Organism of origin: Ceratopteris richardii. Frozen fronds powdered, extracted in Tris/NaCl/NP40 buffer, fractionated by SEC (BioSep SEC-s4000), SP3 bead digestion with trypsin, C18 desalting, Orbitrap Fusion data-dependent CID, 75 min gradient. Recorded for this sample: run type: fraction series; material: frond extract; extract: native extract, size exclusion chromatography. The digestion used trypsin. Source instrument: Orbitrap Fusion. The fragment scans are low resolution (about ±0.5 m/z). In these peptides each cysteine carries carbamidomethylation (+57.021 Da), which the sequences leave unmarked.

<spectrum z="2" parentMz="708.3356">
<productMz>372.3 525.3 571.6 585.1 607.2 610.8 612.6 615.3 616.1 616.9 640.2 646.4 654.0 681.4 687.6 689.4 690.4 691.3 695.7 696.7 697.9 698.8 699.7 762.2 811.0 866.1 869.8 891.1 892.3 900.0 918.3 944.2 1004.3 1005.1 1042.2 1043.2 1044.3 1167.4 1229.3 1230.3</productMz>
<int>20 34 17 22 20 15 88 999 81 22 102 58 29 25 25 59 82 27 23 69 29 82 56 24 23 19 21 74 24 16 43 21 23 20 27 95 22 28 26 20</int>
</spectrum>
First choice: GEPQIEEETLDR (90%)
Elemental formula: C58H94N16O25
Mass error: -0.7 ppm
Matched intensity: 48%
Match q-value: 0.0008
Protein: Uncharacterized protein (KP509_07G019100, A0A8T2UCG8)
Location: 1457-1468
Labelled peaks:
mz,ion
762.2,y6
891.1,y7
1004.3,y8
1229.3,y10
615.3,y10^2+
654.0,b6
1230.3,y10 iso1